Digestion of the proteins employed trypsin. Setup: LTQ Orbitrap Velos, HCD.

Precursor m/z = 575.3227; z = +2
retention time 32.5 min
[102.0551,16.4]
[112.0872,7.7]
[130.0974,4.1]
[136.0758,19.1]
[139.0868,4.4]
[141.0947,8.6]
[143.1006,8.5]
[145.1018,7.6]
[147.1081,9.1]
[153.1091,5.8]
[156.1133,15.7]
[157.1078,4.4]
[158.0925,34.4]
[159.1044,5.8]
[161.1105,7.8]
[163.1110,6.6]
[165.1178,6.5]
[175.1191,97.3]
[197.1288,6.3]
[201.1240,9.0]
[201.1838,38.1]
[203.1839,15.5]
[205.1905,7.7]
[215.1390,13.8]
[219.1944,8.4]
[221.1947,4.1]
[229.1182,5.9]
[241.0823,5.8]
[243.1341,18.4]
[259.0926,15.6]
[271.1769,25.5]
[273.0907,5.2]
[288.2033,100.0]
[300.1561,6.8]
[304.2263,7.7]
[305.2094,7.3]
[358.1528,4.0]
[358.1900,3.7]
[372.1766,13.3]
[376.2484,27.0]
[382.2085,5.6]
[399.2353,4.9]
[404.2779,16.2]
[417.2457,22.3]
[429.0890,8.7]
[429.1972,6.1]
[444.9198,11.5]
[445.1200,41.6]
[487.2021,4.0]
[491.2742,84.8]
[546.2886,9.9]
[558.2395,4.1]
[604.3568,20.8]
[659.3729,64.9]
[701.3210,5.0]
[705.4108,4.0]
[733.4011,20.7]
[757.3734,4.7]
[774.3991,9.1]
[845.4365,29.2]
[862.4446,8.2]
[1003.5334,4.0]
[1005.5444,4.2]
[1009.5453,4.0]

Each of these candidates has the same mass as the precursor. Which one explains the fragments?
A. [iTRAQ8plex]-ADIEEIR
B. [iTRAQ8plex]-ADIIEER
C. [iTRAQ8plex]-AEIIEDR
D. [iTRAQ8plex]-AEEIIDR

A
Tally of matched b and y ions: 11 for A, 7 for B, 3 for C and 3 for D.

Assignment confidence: 95%
Other contenders: [iTRAQ8plex]-ADLEEIR - 5%
Matched peaks for the leading candidate:
| m/z | ion |
|---|---|
| 175.1191 | y1 |
| 288.2033 | y2 |
| 417.2457 | y3 |
| 546.2886 | y4 |
| 659.3729 | y5 |
| 774.3991 | y6 |
| 376.2484 | b1 |
| 491.2742 | b2 |
| 604.3568 | b3 |
| 733.4011 | b4 |
| 862.4446 | b5 |
| 157.1078 | y1-H2O |
| 158.0925 | y1-NH3 |
| 271.1769 | y2-NH3 |
| 399.2353 | y3-H2O |
| 757.3734 | y6-NH3 |
| 705.4108 | a4 |
| 201.1240 | internal-DI-CO |
| 215.1390 | internal-IE-CO |
| 229.1182 | internal-DI |
| 241.0823 | internal-EE-H2O |
| 243.1341 | internal-IE |
| 259.0926 | internal-EE |
| 372.1766 | internal-IEE |
| 487.2021 | internal-DIEE |
| 102.0551 | Imm-E |
| 112.0872 | Imm-R-NH3 |
| 305.2094 | cleaved tag |